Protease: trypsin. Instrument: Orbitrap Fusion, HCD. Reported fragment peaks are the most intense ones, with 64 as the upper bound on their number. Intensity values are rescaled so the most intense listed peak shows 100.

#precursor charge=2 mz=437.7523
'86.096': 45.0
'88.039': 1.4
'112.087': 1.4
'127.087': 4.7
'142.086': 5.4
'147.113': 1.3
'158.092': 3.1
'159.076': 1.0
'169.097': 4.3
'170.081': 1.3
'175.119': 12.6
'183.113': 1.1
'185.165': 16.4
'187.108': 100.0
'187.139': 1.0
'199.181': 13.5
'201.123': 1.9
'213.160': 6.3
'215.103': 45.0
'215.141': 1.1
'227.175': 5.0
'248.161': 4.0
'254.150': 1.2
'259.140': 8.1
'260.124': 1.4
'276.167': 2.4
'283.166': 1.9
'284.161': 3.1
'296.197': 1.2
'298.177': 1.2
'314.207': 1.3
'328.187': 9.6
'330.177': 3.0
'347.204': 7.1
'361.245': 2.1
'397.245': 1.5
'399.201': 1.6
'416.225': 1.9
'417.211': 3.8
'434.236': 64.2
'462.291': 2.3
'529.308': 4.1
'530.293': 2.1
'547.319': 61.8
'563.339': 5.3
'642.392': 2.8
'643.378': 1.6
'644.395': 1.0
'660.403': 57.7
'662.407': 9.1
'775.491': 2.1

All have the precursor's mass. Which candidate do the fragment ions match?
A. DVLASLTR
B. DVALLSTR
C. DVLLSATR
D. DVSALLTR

C, namely DVLLSATR. Matched fragment ions of the b and y series: 6 for A, 4 for B, 8 for C and 4 for D.

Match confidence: 99%
Ion assignments:
| m/z | ion |
|---|---|
| 187.108 | a2 |
| 434.236 | y4 |
| 547.319 | y5 |
| 660.403 | y6 |
| 86.096 | imm. L/I |
| 215.103 | b2 |
| 185.165 | int(VL-CO) |
| 199.181 | int(LL-CO) |
| 175.119 | y1 |
| 328.187 | b3 |
| 259.140 | y2-NH3 |
| 347.204 | y3 |
| 213.160 | int(VL) |
| 227.175 | int(LL) |
| 529.308 | y5-H2O |
| 417.211 | y4-NH3 |
| 158.092 | y1-NH3 |
| 330.177 | y3-NH3 |
| 642.392 | y6-H2O |
| 276.167 | y2 |
| 530.293 | y5-NH3 |
| 416.225 | y4-H2O |
| 201.123 | int(LS) |
| 643.378 | y6-NH3 |
| 88.039 | a1 |
| 260.124 | int(SAT) |
| 112.087 | imm. R-NH3 |
| 314.207 | int(LLS) |
| 296.197 | int(LLS-H2O) |
| 183.113 | int(LS-H2O) |
| 159.076 | int(SA) |